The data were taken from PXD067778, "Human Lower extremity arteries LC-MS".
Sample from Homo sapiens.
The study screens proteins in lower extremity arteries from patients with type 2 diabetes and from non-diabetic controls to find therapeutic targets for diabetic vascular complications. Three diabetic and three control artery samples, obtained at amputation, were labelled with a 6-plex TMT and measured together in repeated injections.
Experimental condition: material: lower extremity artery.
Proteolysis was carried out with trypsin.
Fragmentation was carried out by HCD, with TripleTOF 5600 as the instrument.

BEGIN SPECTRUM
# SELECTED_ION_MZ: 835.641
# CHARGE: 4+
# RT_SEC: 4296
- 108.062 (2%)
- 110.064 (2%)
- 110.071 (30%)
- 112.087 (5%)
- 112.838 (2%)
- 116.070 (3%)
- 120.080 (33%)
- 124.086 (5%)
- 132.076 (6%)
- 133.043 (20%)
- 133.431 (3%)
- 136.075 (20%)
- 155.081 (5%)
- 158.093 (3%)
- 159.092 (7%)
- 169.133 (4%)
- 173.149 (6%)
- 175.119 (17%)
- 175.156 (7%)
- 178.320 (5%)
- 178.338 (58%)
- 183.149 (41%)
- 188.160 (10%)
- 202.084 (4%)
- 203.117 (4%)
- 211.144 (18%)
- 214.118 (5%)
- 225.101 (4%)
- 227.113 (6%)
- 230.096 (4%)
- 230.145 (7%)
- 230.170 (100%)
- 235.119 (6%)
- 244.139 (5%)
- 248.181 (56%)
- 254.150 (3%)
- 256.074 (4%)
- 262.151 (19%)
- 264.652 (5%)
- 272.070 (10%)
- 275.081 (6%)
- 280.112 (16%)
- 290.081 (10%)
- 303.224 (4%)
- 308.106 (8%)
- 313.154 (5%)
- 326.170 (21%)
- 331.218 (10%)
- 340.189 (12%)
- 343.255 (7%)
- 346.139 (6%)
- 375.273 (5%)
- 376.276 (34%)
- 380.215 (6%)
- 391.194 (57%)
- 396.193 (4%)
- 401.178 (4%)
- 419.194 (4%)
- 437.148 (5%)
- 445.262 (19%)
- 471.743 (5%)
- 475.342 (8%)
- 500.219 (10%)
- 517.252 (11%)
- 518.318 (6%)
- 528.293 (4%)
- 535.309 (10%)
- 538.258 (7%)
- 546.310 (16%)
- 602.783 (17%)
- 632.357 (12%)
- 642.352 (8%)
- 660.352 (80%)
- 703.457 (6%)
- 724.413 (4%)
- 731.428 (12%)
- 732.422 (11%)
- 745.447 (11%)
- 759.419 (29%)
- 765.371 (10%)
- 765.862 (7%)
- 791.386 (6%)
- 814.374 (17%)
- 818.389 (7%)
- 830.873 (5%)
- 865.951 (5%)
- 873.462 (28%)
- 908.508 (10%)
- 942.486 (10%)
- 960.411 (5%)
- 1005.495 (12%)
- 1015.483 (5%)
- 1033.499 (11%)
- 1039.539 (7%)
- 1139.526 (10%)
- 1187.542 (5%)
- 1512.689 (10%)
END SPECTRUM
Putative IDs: {"(+229.16)-TNTNVNC(+57.02)PIEC(+57.02)FMPLDVQADREDSRE": "90%"}
Modifications: a TMT 6/10/11-plex tag on the N-terminus, carbamidomethylation on C7 and carbamidomethylation on C11; Share of listed intensity explained: 47%; Bonds covered: 12 of 25; Species: Homo sapiens; Measured neutral mass: 3338.535 Da; Order not shown by the fragments: P8-F12, P14-D16, V17-D20, R21-D23, S24-E26
Identified fragments: R-NH3 immonium 112.087, F immonium 120.080, C(cam) immonium 133.043, tag ion 230.170, a1 303.224, internal-PLD 326.170, b1 331.218, internal-PIE 340.189, y3 391.194, y6++ 396.193, internal-DRE 401.178, internal-EC(+57.02)F 437.148, b2 445.262, internal-C(+57.02)PIE 500.219, a3 518.318, b3-H2O 528.293, b3 546.310, y10++ 602.783, a4 632.357, b4-H2O 642.352, b4 660.352, a5 731.428, b5 759.419, y13++ 765.371, y14++ 830.873, b6 873.462, y8-NH3 960.411, a7 1005.495, b7-H2O 1015.483, b7 1033.499, y10-NH3 1187.542, y13-NH3 1512.689